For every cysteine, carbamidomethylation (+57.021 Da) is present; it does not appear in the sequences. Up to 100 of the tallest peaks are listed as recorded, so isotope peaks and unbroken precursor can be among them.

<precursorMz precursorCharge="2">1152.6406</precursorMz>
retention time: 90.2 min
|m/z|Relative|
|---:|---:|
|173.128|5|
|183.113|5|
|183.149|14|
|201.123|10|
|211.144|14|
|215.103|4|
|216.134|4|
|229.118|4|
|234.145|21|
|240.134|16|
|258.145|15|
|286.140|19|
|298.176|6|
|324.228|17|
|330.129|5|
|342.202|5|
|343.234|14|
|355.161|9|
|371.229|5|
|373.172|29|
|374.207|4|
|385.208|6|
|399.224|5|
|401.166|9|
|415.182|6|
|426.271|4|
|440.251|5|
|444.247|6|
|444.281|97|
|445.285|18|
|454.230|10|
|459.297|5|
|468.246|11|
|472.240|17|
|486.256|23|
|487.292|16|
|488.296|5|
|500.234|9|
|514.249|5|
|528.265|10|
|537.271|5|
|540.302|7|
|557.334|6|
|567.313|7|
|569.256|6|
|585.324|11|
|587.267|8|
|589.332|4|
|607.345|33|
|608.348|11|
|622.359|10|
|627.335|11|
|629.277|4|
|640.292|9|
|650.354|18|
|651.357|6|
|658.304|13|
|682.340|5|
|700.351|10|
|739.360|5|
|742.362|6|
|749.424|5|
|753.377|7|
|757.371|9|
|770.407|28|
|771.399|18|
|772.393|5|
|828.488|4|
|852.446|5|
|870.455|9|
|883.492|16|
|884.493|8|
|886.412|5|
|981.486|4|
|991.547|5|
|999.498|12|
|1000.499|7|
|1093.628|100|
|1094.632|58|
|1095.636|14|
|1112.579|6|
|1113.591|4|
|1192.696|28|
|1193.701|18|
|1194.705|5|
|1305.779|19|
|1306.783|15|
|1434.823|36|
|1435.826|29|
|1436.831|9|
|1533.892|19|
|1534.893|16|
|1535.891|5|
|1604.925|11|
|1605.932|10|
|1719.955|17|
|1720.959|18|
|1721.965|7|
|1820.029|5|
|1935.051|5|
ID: LSGLDVDAVELVPIIYYPISK
Chance of being right: 99%
Other possibilities: none
Error: +0.1 ppm
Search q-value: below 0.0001
Organism: Entamoeba histolytica
Observed mass: 2303.267 Da
Order taken from the database: L1-S2, P13-I14, P18-I19, S20-K21
Fragment matches:
173.128: a2
183.113: b2-H2O
183.149: internal-PI-CO
201.123: b2
211.144: internal-PI
215.103: internal-DV
216.134: y2-H2O
229.118: internal-LD
234.145: y2
240.134: b3-H2O
258.145: b3
286.140: internal-GLD
298.176: internal-PIS
324.228: internal-PII
330.129: internal-DVD
342.202: internal-VEL
343.234: a4
371.229: b4
373.172: internal-SGLD
374.207: internal-YPI
385.208: internal-GLDV
401.166: internal-DVDA
415.182: internal-DAVE
426.271: y4-H2O
444.281: y4
445.285: y4 iso1
468.246: b5-H2O
486.256: b5
487.292: internal-PIIY
488.296: internal-PIIY iso1
537.271: internal-IYYP
567.313: b6-H2O
585.324: b6
589.332: y5-H2O
607.345: y5
608.348: y5 iso1
650.354: internal-PIIYY
651.357: internal-PIIYY iso1
682.340: b7-H2O
700.351: b7
753.377: b8-H2O
770.407: y6
852.446: b9-H2O
870.455: b9
883.492: y7
884.493: y7 iso1
981.486: b10-H2O
999.498: b10
1000.499: b10 iso1
1093.628: y9
1094.632: y9 iso1
1095.636: y9 iso2
1112.579: b11
1113.591: b11 iso1
1192.696: y10
1193.701: y10 iso1
1194.705: y10 iso2
1305.779: y11
1306.783: y11 iso1
1434.823: y12
1435.826: y12 iso1
1436.831: y12 iso2
1533.892: y13
1534.893: y13 iso1
1535.891: y13 iso2
1604.925: y14
1605.932: y14 iso1
1719.955: y15
1720.959: y15 iso1
1721.965: y15 iso2

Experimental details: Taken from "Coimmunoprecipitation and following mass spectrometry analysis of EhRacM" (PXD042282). The sample comes from Entamoeba histolytica HM-1:IMSS. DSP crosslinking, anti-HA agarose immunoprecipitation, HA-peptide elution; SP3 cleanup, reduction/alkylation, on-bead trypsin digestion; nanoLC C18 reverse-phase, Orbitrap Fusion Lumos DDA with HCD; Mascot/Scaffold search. Experimental condition: strain: HM-1:IMSS; material: trophozoites; genotype: empty vector (pEhEx-HA mock); treatment: DSP crosslinking; medium: BIS medium; extract: anti-HA co-immunoprecipitation eluate. Protein digestion was performed with trypsin. The peptides were measured on Orbitrap Fusion Lumos.